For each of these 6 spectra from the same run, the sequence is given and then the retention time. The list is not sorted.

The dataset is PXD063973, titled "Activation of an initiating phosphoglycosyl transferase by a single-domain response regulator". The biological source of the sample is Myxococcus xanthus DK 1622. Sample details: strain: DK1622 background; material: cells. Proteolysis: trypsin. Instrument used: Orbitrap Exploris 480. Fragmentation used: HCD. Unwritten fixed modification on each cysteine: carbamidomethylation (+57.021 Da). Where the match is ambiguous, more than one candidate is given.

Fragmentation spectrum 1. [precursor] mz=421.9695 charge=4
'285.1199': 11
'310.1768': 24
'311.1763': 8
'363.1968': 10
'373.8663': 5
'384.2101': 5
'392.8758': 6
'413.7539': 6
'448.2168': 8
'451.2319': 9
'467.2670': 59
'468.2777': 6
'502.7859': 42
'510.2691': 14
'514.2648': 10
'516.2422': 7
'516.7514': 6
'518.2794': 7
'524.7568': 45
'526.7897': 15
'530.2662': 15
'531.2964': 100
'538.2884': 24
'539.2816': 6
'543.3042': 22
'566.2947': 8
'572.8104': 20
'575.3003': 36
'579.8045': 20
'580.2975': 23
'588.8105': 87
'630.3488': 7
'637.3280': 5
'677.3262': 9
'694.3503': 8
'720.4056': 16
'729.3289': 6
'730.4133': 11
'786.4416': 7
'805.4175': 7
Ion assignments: [(524.7568, "b8++"), (538.2884, "y4"), (310.1768, "y2"), (514.2648, "b4"), (677.3262, "b5"), (516.2422, "b8-NH3++"), (805.4175, "b6")]
Possible peptides:
1) LRDEYKQDVDIYK (prob. 0.99)
Elution time: 15.7 minutes

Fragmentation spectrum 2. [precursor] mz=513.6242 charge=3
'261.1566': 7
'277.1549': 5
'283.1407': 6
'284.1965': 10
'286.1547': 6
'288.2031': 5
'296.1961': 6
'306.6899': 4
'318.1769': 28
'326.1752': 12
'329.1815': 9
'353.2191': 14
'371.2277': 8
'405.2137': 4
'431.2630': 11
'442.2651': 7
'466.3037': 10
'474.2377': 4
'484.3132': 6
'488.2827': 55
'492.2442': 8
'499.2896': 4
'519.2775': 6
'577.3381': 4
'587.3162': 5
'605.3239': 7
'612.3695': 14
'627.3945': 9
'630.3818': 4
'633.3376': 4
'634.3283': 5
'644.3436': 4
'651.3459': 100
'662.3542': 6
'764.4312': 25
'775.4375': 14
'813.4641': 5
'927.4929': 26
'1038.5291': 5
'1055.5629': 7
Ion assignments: [(651.3459, "y6"), (488.2827, "y5"), (318.1769, "y3"), (927.4929, "y8"), (764.4312, "y7"), (775.4375, "b7"), (612.3695, "b6"), (353.2191, "b4-H2O"), (326.1752, "y6++"), (431.2630, "y4"), (284.1965, "b3"), (466.3037, "b5-H2O"), (329.1815, "internal SLQ"), (371.2277, "b4"), (492.2442, "internal SLQY"), (261.1566, "y2"), (442.2651, "internal ISLQ"), (1055.5629, "y9"), (484.3132, "b5"), (634.3283, "y6-NH3"), (277.1549, "internal YI"), (1038.5291, "y9-NH3"), (405.2137, "internal LQY")]
Possible peptides:
1) AVISLQYIYGIGNK (prob. 0.99)
Elution time: 33.2 minutes

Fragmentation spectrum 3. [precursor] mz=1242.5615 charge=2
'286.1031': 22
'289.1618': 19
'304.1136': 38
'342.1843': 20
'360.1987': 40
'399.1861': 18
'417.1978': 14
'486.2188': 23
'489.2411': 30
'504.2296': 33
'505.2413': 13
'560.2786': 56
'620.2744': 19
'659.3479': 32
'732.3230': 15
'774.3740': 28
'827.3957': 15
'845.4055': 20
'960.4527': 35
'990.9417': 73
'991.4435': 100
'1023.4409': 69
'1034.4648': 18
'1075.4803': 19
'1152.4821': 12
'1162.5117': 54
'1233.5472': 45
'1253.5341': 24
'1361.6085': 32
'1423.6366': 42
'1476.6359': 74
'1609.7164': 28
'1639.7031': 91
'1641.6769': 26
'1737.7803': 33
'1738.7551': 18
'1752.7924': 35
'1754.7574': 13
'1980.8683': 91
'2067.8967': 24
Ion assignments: [(991.4435, "y17++ isotope"), (1980.8683, "y17"), (1639.7031, "y14"), (1476.6359, "y13"), (990.9417, "y17++"), (560.2786, "y5"), (1162.5117, "y10"), (1233.5472, "y11"), (360.1987, "y3"), (304.1136, "b3"), (960.4527, "y8"), (1752.7924, "y15"), (504.2296, "b5"), (659.3479, "y6"), (1361.6085, "y12"), (489.2411, "y4"), (774.3740, "y7"), (2067.8967, "y18"), (486.2188, "b5-H2O"), (286.1031, "b3-H2O"), (342.1843, "internal PML"), (845.4055, "b8"), (620.2744, "internal PMLYD"), (1075.4803, "y9"), (289.1618, "y2"), (399.1861, "b4-H2O"), (1034.4648, "y18++"), (732.3230, "b7"), (827.3957, "b8-H2O"), (417.1978, "b4")]
Possible peptides:
1) SDTLSPMLYDQASDWDVAEANR (prob. 0.90)
Likely also present: LATGEYLGAWGLTEPGSGSDASSMK, charge 2, m/z 1243.08; its peaks: y11 1023.4409, y12 1152.4821, y13 1253.5341, y15 1423.6366, y16 1609.7164, y18 1737.7803
Elution time: 31.6 minutes

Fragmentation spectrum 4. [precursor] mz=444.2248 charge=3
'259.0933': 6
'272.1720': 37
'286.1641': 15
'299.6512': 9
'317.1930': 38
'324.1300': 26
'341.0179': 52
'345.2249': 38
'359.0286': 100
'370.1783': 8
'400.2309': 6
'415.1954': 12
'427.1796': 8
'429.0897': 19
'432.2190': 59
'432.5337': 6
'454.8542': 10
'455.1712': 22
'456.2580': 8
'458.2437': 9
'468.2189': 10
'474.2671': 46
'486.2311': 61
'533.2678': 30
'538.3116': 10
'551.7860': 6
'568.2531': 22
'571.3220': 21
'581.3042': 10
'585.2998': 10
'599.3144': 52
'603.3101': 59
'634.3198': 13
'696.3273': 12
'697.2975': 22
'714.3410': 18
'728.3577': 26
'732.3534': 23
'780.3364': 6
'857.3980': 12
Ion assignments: [(486.2311, "b4"), (603.3101, "y5"), (599.3144, "b5"), (474.2671, "y4"), (345.2249, "y3"), (728.3577, "b6"), (732.3534, "y6"), (571.3220, "a5"), (714.3410, "y6-H2O"), (415.1954, "b3"), (857.3980, "b7"), (581.3042, "b5-H2O"), (585.2998, "y5-H2O"), (468.2189, "b4-H2O"), (456.2580, "y4-H2O"), (259.0933, "internal EE")]
Possible peptides:
1) EREALEEEVAR (prob. 0.99)
Likely also present: DAHMLETTDAAR, charge 3, m/z 444.21; its peaks: y3 317.1930, b3 324.1300, y4 432.2190, b4 455.1712, y5 533.2678, b5 568.2531, y6 634.3198, b6 697.2975
Elution time: 13.7 minutes

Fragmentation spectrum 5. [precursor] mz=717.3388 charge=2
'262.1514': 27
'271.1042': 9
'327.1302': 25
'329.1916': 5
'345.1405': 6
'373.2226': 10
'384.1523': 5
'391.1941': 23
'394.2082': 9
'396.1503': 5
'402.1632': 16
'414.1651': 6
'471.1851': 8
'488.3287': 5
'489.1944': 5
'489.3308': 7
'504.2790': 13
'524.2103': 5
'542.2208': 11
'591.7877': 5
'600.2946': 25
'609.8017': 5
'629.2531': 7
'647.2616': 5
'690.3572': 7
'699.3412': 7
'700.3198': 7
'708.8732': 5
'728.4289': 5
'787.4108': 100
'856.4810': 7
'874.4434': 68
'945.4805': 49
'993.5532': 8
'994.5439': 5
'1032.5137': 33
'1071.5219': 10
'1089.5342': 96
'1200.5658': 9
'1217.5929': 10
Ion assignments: [(787.4108, "y6"), (1089.5342, "y10"), (874.4434, "y7"), (945.4805, "y8"), (1032.5137, "y9"), (262.1514, "y2"), (600.2946, "y11-H2O++"), (327.1302, "b3-H2O"), (391.1941, "y3"), (402.1632, "b4"), (504.2790, "y4"), (542.2208, "b6-H2O"), (1071.5219, "y10-H2O"), (1217.5929, "y11"), (394.2082, "y6++"), (1200.5658, "y11-NH3"), (471.1851, "b5-H2O"), (690.3572, "y5"), (629.2531, "b7-H2O"), (345.1405, "b3"), (647.2616, "b7"), (489.1944, "b5"), (384.1523, "b4-H2O")]
Possible peptides:
1) DTQGSASPWLESR (prob. 0.99)
Elution time: 21.0 minutes

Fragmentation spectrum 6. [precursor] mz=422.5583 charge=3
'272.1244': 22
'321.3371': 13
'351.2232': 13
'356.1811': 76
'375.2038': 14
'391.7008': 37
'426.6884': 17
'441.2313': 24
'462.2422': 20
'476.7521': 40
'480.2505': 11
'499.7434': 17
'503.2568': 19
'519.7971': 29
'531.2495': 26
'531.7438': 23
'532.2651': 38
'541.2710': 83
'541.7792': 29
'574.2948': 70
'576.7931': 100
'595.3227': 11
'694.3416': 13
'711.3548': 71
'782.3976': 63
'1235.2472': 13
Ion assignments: [(576.7931, "y11++"), (541.2710, "y10++"), (356.1811, "y6++"), (711.3548, "y6"), (574.2948, "y5"), (782.3976, "y7"), (476.7521, "y9++"), (532.2651, "y10-H2O++"), (391.7008, "y7++"), (441.2313, "y8++"), (272.1244, "internal AEA"), (503.2568, "y4")]
Possible peptides:
1) LAEAVAHAEAQR (prob. 0.99)
Elution time: 11.3 minutes